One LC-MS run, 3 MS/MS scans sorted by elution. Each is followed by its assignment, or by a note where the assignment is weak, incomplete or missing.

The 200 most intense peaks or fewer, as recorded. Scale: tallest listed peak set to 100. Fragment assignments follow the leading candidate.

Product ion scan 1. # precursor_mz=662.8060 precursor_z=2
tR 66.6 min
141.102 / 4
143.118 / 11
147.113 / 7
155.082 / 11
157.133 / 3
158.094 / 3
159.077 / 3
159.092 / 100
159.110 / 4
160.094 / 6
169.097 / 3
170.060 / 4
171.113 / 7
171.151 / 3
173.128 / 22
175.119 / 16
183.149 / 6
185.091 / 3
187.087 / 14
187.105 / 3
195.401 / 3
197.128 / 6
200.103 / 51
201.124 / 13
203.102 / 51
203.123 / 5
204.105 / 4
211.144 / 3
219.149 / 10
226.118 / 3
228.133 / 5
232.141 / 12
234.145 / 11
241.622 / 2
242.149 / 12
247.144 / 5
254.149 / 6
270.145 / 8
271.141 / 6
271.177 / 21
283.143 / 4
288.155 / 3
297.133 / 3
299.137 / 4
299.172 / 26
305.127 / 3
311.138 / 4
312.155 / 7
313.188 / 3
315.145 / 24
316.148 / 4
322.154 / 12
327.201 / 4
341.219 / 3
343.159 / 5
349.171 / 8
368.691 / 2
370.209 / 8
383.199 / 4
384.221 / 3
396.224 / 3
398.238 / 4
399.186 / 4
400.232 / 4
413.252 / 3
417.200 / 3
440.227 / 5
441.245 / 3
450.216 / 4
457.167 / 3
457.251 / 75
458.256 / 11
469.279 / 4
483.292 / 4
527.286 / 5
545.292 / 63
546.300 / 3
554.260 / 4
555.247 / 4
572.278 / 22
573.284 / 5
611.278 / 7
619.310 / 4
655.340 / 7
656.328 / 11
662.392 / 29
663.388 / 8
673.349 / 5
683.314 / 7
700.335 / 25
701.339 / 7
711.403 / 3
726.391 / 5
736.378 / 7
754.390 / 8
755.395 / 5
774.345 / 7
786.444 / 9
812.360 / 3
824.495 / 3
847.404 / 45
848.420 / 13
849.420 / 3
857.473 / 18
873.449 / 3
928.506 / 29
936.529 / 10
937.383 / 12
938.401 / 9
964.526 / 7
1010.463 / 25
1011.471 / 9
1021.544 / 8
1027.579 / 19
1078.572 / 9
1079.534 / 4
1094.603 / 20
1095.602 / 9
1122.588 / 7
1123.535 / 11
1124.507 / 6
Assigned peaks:
175.119 → y1 +R
400.232 → y3 +PQ
457.251 → y4 +G
572.278 → y5 +N(+0.98)
700.335 → y6 +Q
847.404 → y7 +F
1010.463 → y8 +Y
315.145 → b3 +GAW
158.094 → y1-NH3
383.199 → y3-NH3
440.227 → y4-NH3
555.247 → y5-NH3
683.314 → y6-NH3
297.133 → b3-H2O
159.092 → immonium W
160.094 → immonium W isotope
316.148 → b3 isotope
458.256 → y4 isotope
573.284 → y5 isotope
701.339 → y6 isotope
1011.471 → y8 isotope
Best candidate: GAWYFQN(+0.98)GPQR
Match probability: 99%
PTMs: deamidation on N7; Precursor mass error: -1.7 ppm; Explained intensity: 32%; Measured neutral mass: 1323.597 Da

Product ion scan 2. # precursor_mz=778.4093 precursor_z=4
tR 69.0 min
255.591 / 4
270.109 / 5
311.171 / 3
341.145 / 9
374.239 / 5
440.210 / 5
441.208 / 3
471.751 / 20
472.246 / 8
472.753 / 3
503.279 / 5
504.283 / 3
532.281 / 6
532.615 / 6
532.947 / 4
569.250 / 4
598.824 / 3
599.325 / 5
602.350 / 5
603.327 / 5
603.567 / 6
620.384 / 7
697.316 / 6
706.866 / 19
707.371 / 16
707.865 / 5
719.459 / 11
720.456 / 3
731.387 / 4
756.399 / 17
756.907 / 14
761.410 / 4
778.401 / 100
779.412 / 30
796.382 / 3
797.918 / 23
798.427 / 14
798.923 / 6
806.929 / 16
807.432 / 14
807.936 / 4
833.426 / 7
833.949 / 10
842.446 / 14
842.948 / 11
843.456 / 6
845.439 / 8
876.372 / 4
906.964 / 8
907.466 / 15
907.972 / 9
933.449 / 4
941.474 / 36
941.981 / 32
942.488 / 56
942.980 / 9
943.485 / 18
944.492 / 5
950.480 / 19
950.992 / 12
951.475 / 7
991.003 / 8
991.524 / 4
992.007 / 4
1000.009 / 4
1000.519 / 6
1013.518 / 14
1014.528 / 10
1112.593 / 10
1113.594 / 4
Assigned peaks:
374.239 → y3 +QVK
503.279 → y4 +E
602.350 → y5 +V
731.387 → y6 +E
845.439 → y7 +N
942.488 → y8 +P
471.751 → y8 2+
1013.518 → y9 +A
1112.593 → y10 +V
907.466 → y17 2+
620.384 → b5
719.459 → b6 +V
598.824 → b10 2+
706.866 → b12 2+ +TD
756.399 → b13 2+ +V
806.929 → b14 2+ +T
842.446 → b15 2+ +A
906.964 → b16 2+ +E
950.480 → b17 2+ +S
1000.009 → b18 2+ +V
797.918 → b14-H2O 2+
833.426 → b15-H2O 2+
941.474 → b17-H2O 2+
991.003 → b18-H2O 2+
311.171 → int VPN
341.145 → int PNE
440.210 → int PNEV
697.316 → int PNEVEQ
504.283 → y4 isotope
599.325 → b10 2+ isotope
707.371 → b12 2+ isotope
720.456 → b6 isotope
756.907 → b13 2+ isotope
807.432 → b14 2+ isotope
807.936 → b14 2+ 2nd isotope
842.948 → b15 2+ isotope
843.456 → b15 2+ 2nd isotope
907.972 → y17 2+ isotope
941.981 → b17-H2O 2+ isotope
943.485 → y8 isotope
944.492 → y8 2nd isotope
1000.519 → b18 2+ isotope
1014.528 → y9 isotope
1113.594 → y10 isotope
Best candidate: K(+57.02)LAHIVPNHETDVTAESVVAPNEVEQVK
Match probability: 50%
Close rivals: KLAH(+57.02)IVPNHETDVTAESVVAPNEVEQVK (prob. 15%); (+57.02)-KLAHIVPNHETDVTAESVVAPNEVEQVK (prob. 5%); something else (prob. 30%)
The site of the modification is ambiguous.
Measured neutral mass: 3109.608 Da

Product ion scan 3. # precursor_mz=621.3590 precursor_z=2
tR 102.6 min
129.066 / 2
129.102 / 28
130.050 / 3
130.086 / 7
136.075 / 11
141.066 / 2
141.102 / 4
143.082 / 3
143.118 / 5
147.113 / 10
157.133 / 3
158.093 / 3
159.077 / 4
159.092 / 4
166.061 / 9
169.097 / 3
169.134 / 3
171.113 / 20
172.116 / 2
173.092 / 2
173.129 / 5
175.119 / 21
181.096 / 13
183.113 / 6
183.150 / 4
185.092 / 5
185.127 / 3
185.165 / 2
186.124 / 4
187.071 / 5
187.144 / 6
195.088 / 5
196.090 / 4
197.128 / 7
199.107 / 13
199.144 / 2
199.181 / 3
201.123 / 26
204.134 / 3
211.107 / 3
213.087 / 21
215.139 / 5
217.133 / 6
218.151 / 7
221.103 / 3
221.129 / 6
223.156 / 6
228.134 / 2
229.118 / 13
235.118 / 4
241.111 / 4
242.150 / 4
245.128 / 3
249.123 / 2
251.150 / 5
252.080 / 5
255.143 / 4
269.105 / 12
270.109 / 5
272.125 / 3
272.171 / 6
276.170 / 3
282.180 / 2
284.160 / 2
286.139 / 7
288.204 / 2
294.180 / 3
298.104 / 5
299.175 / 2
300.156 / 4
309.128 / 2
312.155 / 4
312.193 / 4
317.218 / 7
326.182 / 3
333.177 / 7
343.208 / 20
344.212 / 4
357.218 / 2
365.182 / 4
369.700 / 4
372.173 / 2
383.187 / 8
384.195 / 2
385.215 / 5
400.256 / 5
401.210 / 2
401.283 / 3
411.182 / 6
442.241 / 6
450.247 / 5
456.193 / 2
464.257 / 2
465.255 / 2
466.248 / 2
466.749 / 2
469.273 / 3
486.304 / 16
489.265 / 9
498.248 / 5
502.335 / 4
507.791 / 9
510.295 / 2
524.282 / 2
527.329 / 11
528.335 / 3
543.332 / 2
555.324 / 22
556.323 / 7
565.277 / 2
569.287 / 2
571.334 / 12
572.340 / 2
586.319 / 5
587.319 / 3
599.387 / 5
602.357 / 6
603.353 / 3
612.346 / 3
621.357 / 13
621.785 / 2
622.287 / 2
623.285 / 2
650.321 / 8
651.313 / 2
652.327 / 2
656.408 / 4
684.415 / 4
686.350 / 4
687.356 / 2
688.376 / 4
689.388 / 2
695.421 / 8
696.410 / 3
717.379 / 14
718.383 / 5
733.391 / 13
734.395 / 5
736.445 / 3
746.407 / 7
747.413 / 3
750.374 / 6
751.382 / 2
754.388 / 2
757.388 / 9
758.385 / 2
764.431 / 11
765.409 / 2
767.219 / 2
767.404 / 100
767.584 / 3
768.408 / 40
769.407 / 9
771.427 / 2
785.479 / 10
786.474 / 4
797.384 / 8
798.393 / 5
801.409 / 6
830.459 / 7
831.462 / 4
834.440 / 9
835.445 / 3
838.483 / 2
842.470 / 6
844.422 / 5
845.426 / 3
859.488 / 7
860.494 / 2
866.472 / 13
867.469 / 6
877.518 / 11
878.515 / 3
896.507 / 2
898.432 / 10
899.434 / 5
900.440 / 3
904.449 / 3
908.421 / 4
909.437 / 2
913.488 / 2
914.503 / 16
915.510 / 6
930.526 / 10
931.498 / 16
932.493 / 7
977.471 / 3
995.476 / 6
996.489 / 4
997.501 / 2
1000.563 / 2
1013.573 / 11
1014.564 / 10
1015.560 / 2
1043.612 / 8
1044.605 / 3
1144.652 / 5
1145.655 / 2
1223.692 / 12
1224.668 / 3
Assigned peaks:
175.119 → y1 +R
288.204 → y2 +I
401.283 → y3 +L
746.407 → y6 +TED
859.488 → y7 +L
930.526 → y8 +A
1043.612 → y9 +L
1144.652 → y10 +T
199.107 → b2 +PT
312.193 → b3 +L
158.093 → y1-NH3
842.470 → y7-NH3
913.488 → y8-NH3
181.096 → b2-H2O
294.180 → b3-H2O
171.113 → a2
612.346 → parent-H2O 2+
621.357 → parent 2+
172.116 → a2 isotope
747.413 → y6 isotope
860.494 → y7 isotope
1145.655 → y10 isotope
Best candidate: PTLALTEDLIR
Match probability: 85%
Close rivals: something else (prob. 15%)
PTMs: none; Precursor mass error: +0.6 ppm; Explained intensity: 12%; Measured neutral mass: 1240.703 Da

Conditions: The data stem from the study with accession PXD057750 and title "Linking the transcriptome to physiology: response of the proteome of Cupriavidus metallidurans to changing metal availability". The sample was taken from Cupriavidus metallidurans CH34. The sample: medium: Tris-buffered mineral salt medium with sodium gluconate. Proteolysis: trypsin. Note that the data were acquired on Orbitrap Exploris 480 with HCD fragmentation.